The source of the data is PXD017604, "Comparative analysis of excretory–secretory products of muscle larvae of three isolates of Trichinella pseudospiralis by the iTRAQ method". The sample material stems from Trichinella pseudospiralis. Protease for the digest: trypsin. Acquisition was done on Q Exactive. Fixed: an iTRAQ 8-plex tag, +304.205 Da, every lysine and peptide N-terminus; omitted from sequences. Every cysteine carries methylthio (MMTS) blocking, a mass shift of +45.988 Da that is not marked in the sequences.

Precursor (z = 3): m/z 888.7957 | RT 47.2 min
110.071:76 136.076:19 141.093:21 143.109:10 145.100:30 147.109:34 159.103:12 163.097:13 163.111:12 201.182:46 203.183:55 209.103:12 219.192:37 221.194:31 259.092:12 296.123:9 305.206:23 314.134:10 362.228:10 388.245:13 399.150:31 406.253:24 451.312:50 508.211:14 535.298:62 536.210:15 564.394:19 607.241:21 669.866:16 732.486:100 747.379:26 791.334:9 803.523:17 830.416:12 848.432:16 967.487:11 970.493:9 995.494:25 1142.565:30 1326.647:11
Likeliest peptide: TEPDTFFPSPGEDHAPALK, confident, 99%
Modified residues: only the fixed ones
Theoretical neutral mass: 2663.3693 Da
Precursor mass error: -1.5 ppm
Share of listed intensity explained: 58%
Backbone bonds with an ion: 11 of 18
From protein: Protein lethal(2)essential for life (l(2)efl, A0A0V0Y4H7)
Observed mass: 2663.365 Da
Peak identities:
451.312 → y1
564.394 → y2
732.486 → y4
803.523 → y5
669.866 → y10²⁺
406.253 → b1
535.298 → b2
747.379 → b4
848.432 → b5
995.494 → b6
1142.565 → b7
1326.647 → b9
830.416 → b5-H2O
209.103 → int HA
296.123 → int PDT-H2O
314.134 → int PDT
399.150 → int PGED
536.210 → int PGEDH
607.241 → int PGEDHA
110.071 → immonium H